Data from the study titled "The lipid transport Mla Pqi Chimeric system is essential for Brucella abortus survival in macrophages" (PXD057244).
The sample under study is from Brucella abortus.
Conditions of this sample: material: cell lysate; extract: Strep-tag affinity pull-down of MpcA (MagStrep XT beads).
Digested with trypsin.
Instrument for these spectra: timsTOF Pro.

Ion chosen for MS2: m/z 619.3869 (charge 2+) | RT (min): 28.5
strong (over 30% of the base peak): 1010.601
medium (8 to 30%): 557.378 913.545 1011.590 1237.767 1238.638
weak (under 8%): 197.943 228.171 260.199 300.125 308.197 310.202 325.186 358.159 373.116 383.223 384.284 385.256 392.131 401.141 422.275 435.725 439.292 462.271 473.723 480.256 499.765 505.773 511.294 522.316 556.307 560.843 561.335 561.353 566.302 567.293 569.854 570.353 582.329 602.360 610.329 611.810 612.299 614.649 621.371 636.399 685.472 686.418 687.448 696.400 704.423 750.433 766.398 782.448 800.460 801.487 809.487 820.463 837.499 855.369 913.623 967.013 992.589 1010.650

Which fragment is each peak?
1010.601 = y9, 557.378 = y5, 1237.767 = p, 913.545 = y8, 800.460 = y7, 686.418 = y6, 992.589 = y9-H2O, 569.854 = y10^2+, 325.186 = int PLN, 820.463 = b8-NH3, 228.171 = b2, 809.487 = a8, 560.843 = y10-H2O^2+, 561.335 = y10-NH3^2+, 837.499 = b8, 308.197 = b3-NH3, 782.448 = y7-H2O

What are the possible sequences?
VKPLNEGVLLR
Assignment confidence: high, 99%
Other possibilities: -

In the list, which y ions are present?
y5, y6, y7, y8, y9 and y10.

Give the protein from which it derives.
Riboflavin synthase (ribE, Q2YN92), residues 15 to 25.

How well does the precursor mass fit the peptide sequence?
The calculated m/z is 619.3850, so the error is +3.1 ppm.